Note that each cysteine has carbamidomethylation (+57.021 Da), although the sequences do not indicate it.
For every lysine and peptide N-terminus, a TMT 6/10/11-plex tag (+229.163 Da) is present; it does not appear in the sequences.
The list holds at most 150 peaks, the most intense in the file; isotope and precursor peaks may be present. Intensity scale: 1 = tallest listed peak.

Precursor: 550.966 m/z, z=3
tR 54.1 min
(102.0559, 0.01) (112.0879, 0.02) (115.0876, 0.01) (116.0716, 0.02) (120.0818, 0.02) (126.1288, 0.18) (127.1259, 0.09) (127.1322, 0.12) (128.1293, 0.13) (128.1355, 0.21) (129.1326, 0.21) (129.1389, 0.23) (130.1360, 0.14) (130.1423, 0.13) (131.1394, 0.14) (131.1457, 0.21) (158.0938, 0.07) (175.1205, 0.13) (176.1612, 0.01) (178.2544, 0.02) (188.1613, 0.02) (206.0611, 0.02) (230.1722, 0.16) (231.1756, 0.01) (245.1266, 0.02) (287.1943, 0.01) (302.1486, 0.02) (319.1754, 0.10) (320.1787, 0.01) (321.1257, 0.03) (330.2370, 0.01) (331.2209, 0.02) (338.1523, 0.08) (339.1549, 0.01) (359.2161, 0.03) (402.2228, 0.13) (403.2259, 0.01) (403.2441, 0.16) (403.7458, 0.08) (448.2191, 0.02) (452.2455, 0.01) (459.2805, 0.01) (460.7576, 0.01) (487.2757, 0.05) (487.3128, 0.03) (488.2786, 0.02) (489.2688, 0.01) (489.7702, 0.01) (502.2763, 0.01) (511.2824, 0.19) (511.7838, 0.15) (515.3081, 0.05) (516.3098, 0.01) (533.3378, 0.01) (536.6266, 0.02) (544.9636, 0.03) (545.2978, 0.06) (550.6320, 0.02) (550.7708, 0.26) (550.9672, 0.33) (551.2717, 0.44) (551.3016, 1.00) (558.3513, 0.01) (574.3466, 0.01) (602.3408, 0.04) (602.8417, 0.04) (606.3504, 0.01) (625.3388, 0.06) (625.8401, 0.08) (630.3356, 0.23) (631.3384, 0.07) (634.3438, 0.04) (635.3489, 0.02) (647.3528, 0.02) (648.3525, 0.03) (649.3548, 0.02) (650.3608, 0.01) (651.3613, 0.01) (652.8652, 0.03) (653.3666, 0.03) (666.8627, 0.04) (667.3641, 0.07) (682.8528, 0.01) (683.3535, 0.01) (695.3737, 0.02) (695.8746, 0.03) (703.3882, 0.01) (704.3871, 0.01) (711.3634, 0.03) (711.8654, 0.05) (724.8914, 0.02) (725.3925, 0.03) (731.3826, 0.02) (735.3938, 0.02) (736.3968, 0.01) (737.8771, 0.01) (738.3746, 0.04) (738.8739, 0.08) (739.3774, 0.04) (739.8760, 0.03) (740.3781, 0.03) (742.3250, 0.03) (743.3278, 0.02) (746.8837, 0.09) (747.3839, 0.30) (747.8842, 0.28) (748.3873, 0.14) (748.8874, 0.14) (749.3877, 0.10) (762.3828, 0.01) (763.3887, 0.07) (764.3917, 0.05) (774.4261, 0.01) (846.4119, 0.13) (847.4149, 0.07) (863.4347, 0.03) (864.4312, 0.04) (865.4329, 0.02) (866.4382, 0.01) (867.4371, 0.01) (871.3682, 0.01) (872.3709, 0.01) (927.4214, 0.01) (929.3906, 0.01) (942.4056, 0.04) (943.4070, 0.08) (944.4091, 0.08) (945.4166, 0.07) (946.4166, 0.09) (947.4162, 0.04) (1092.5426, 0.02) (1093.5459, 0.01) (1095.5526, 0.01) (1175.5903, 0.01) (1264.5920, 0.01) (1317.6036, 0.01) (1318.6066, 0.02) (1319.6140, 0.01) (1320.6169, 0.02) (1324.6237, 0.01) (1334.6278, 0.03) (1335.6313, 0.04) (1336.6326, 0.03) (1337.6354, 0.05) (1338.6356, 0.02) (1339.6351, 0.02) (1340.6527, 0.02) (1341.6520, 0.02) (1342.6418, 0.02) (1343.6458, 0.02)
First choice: GDLDTDKEGSR
Probability correct: 99%
Alternative assignments: none
PTMs: only the fixed ones | Matched intensity: 46% | Backbone bonds with an ion: 10 of 10 | Observed mass: 1649.876 Da
Fragment ions: y1 +R (175.1205) | y3 +GS (319.1754) | y4 +E (448.2191) | y5++ +K (403.2441) | y6++ +D (460.7576) | y7++ +T (511.2824) | y9++ +LD (625.3388) | y10++ +D (682.8528) | b1 +G (287.1943) | b2 +D (402.2228) | b3 +L (515.3081) | b4 +D (630.3356) | b5 +T (731.3826) | b6 +D (846.4119) | b7++ +K (602.3408) | b8++ +E (666.8627) | b9++ +G (695.3737) | y1-NH3 (158.0938) | y2-NH3 (245.1266) | y3-NH3 (302.1486) | y6-NH3++ (452.2455) | y7-H2O++ (502.2763) | a3 (487.3128) | a5 (703.3882) | precursor-H2O+++ (544.9636) | precursor+++ (550.9672) | int TDK (574.3466) | Imm-E (102.0559) | Imm-R-NH3 (112.0879) | whole tag (230.1722) | reporter (126.1288) | reporter (127.1259) | reporter (127.1322) | reporter (128.1293) | reporter (128.1355) | reporter (129.1326) | reporter (129.1389) | reporter (130.1360) | reporter (130.1423) | reporter (131.1394) | reporter (131.1457) | whole tag M+1 (231.1756) | y3 M+1 (320.1787) | b2 M+1 (403.2259) | y5++ M+1 (403.7458) | y7++ M+1 (511.7838) | b3 M+1 (516.3098) | b7++ M+1 (602.8417) | y9++ M+1 (625.8401) | b4 M+1 (631.3384) | y10++ M+1 (683.3535) | b9++ M+1 (695.8746) | a5 M+1 (704.3871) | b6 M+1 (847.4149)

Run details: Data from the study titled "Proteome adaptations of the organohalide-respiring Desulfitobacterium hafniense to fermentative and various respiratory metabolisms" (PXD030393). Sample origin: Desulfitobacterium hafniense DCB-2. The sample: strain: DCB-2; material: cells; extract: OFF-Gel peptide fraction; fraction: 01. The proteins had been digested by trypsin. Data were collected with HCD fragmentation on Orbitrap Fusion Lumos.